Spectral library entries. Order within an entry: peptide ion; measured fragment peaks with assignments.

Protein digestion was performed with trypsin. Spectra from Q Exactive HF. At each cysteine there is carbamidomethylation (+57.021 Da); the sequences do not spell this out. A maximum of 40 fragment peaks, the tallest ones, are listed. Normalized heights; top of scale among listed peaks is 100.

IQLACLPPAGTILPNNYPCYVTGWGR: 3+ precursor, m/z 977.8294
212.1019=10 "internal PN"
232.1400=13 "y2+"
242.1494=23 "b2+"
254.1488=7
258.0901=7 "internal PC"
326.1447=19 "internal PNN"
345.1589=11 "internal LAC"
355.2336=14 "b3+"
406.2080=21
424.2123=11
458.2393=7 "internal LACL"
461.2109=10
475.2419=9 "y4+"
489.2062=10 "internal PNNY"
509.3116=8
519.2971=11
537.3012=13 "internal PPAGTI"
548.2522=9 "y9++"
576.2889=18 "y5+"
586.3032=13 "b5+"
622.3880=7
632.3757=7
650.3870=25
675.3546=10 "y6+"
699.3872=19 "b6+"
792.3537=10 "y13++"
838.4159=8 "y7+"
998.4458=8 "y8+"
1095.5009=100 "y9+"
1104.5884=9 "b11-H2O+"
1117.0527=12 "y20++"
1117.5405=26
1118.0282=13
1122.5964=9 "b11+"
1138.5828=11
1258.5541=12 "y10+"
1372.6045=10 "y11+"
1566.6863=9 "y13-NH3+"
1583.7037=74 "y13+"
1696.7869=8 "y14+"
Certainty: 99%

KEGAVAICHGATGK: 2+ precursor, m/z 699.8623
110.0712=3 "imm(H)"
115.0217=4
129.1022=39 "y1-H2O+"
160.0428=17
182.0811=8
197.1287=4
204.1340=4 "y2+"
212.2688=4
240.1339=9 "b2-H2O+"
251.0507=12
252.0355=17
269.0626=13
305.1815=8 "y3+"
358.7195=9
367.2344=26
367.7108=16
422.7539=9
423.2484=13
431.7599=100
433.2402=7 "y5+"
477.2669=4
485.2661=4 "b5+"
533.2625=3
538.2958=7 "b6-H2O+"
552.3795=4
556.3079=3 "b6+"
565.7661=4
570.2975=8 "y6+"
637.3591=7
730.3233=7 "y7+"
733.4543=16
734.4210=25
735.4333=4
843.4064=4 "y8+"
862.4077=4
914.4540=12 "y9+"
1013.5123=8 "y10+"
1141.5662=11 "y12+"
1270.6138=4 "y13+"
1271.5970=3
Certainty: 99%

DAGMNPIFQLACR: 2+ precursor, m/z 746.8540
104.0532=12 "imm(M)"
110.0715=9
120.0809=50 "imm(F)"
129.1023=13
136.0752=13
143.0811=8
147.1124=11
156.0767=16
159.0758=8 "a2+"
159.0912=10
169.1327=11
175.1189=15 "y1+"
183.1491=18 "internal PI-CO"
187.0709=16 "b2+"
201.1226=9
211.1443=9 "internal PI"
215.1387=15
217.1360=9
233.1644=45 "internal IF-CO"
243.1078=11
244.0923=51 "b3+"
261.1590=11 "internal IF"
299.1343=11
314.1425=11
335.1467=9 "y2+"
406.1867=11 "y3+"
502.7686=13 "y8++"
519.2721=18 "y4+"
597.3484=9
647.3268=16 "y5+"
786.3625=9
794.3956=43 "y6+"
860.4490=8
860.9344=12
875.4492=8
907.4755=12 "y7+"
988.5219=9
1004.5323=100 "y8+"
1051.4698=8
1118.5731=27 "y9+"
Certainty: 99%

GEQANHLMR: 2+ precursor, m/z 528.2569
84.0451=33 "imm(E-H2O)"
84.0813=46
86.0971=19 "imm(L/I)"
101.0714=62 "imm(Q)"
102.0555=8 "imm(E)"
110.0717=39 "imm(H)"
126.0551=22
129.1023=100
130.0866=9
136.0758=21
141.0657=28
143.0815=7
143.1193=7
147.1126=22
159.0771=42 "a2+"
160.0425=18
175.1194=36 "y1+"
183.1493=7
187.0709=37 "b2+"
211.7209=13
252.0337=16
306.1600=23 "y2+"
315.1295=16 "b3+"
392.2089=7
393.7479=15
394.2429=10
419.2432=17 "y3+"
426.2173=25
426.7149=31 "y7-NH3++"
427.2104=8
519.7483=8 "parent-NH3++"
556.2975=32 "y4+"
646.3429=7
670.3477=36 "y5+"
707.3059=26
741.3838=46 "y6+"
827.4523=7
852.4149=9 "y7-NH3+"
869.4389=18 "y7+"
910.3931=7
Certainty: 99%

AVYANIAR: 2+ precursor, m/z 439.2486
70.0657=30
72.0814=80 "imm(V)"
74.0608=5
84.0451=6
84.0814=13
86.0969=100 "imm(L/I)"
87.0560=4 "imm(N)"
89.0714=4
101.0715=4
102.0553=4
104.0533=4
110.0716=6
120.0810=19
129.1021=27
130.0863=5
136.0756=87 "imm(Y)"
143.1177=94 "a2+"
147.1124=8
169.0971=6
171.1124=31 "b2+"
175.1189=25 "y1+"
187.1445=10
191.1178=6
197.1282=7
199.1805=11
201.1235=5
207.1127=20 "internal YA-CO"
210.0253=4
215.1388=4
235.1075=8 "internal YA"
246.1558=6 "y2+"
249.1595=10
349.1489=7 "internal YAN"
359.2398=5 "y3+"
473.2834=26 "y4+"
500.2795=6
544.3192=37 "y5+"
601.3306=5
707.3823=43 "y6+"
730.3674=6
Certainty: 99%

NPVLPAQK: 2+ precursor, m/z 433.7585
70.0658=66 "imm(P)"
72.0814=56 "imm(V)"
74.0606=21
84.0448=26 "imm(Q-NH3)"
84.0813=60 "imm(K-NH3)"
86.0969=85 "imm(L/I)"
87.0557=13 "a1+"
101.0711=19 "imm(Q)"
102.0552=28
104.0532=12
110.0715=27
120.0808=34
129.1021=76 "y1-H2O+"
130.0862=24 "y1-NH3+"
136.0755=100
145.0966=31
147.1124=39 "y1+"
155.0819=9
159.0763=8
169.1332=22
173.0920=44
175.1186=17
185.1645=9
197.1280=17
201.0865=10
210.0252=39
212.1031=8 "b2+"
275.1714=8 "y2+"
277.1197=13
292.2010=8
294.1441=8 "b3-NH3+"
297.1536=11 "internal PAQ"
299.1388=17
311.1714=10 "b3+"
320.1957=21
376.7356=13 "y7++"
416.7316=19
443.2600=63 "y4+"
476.2585=15
556.3484=16 "y5+"
Certainty: 99%